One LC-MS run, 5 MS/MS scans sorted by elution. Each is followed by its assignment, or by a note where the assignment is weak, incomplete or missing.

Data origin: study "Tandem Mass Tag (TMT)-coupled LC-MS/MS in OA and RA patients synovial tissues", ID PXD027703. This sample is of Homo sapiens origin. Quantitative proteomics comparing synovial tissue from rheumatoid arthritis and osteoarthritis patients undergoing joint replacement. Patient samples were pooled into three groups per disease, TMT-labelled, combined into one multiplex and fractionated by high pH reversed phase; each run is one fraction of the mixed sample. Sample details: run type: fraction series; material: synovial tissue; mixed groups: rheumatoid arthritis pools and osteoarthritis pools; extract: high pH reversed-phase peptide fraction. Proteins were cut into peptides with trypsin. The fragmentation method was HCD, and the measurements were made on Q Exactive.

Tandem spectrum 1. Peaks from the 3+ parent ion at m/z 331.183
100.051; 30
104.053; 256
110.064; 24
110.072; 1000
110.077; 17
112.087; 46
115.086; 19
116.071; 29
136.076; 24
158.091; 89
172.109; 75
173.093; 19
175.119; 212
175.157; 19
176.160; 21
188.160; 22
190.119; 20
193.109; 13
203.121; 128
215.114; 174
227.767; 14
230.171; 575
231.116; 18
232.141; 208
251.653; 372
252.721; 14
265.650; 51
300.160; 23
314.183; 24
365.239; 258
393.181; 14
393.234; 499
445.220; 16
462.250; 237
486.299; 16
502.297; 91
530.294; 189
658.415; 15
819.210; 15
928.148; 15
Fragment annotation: -
Top hit: none found
Measured neutral mass: 990.527 Da

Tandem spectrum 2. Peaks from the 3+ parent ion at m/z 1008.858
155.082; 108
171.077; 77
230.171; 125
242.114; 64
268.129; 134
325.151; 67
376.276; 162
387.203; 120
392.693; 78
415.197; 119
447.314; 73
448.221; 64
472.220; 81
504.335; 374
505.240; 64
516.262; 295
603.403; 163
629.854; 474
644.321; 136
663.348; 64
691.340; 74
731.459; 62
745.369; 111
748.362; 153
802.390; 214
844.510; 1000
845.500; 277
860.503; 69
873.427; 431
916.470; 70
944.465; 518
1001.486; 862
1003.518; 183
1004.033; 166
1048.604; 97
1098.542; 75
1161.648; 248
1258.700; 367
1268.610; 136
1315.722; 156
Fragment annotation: -
Top hit: unassigned
Measured neutral mass: 3023.552 Da

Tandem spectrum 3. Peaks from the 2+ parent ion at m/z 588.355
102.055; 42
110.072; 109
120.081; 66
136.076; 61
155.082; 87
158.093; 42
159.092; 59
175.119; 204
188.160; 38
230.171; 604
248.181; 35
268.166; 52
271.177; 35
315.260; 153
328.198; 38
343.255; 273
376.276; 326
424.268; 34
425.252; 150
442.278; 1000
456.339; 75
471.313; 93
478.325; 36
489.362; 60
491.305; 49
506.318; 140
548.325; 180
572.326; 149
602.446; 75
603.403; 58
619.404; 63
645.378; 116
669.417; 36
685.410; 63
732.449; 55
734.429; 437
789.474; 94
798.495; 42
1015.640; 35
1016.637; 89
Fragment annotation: 175.119 is y1 +R, 442.278 is y4 +PGL, 343.255 is b1 +(tmt)-L, 506.318 is b2 +Y, 619.404 is b3 +L, 734.429 is b4 +D, 158.093 is y1-NH3, 271.177 is y2-NH3, 328.198 is y3-NH3, 424.268 is y4-H2O, 425.252 is y4-NH3, 315.260 is a1, 478.325 is a2, 155.082 is PG internal, 268.166 is PGL internal, 136.076 is imm(Y), 230.171 is tag ion
Top hit: (tmt)-LYLDPGLR, 80%
Measured neutral mass: 1174.695 Da

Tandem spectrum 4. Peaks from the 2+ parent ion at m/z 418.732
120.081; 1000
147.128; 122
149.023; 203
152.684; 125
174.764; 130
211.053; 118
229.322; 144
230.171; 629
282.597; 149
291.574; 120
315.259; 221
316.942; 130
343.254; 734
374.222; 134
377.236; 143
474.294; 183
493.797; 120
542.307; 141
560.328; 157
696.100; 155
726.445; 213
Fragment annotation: -
Top hit: unidentified
Measured neutral mass: 835.449 Da

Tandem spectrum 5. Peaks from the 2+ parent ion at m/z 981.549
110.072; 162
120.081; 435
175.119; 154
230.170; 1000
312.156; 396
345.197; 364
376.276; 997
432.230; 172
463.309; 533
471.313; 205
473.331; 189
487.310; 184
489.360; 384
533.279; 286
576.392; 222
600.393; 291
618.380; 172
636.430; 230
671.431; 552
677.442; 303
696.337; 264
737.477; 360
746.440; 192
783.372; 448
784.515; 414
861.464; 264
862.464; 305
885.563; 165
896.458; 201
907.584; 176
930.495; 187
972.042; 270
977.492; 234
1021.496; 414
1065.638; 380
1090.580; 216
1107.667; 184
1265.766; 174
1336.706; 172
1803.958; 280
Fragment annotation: -
Top hit: no confident match
Measured neutral mass: 1961.083 Da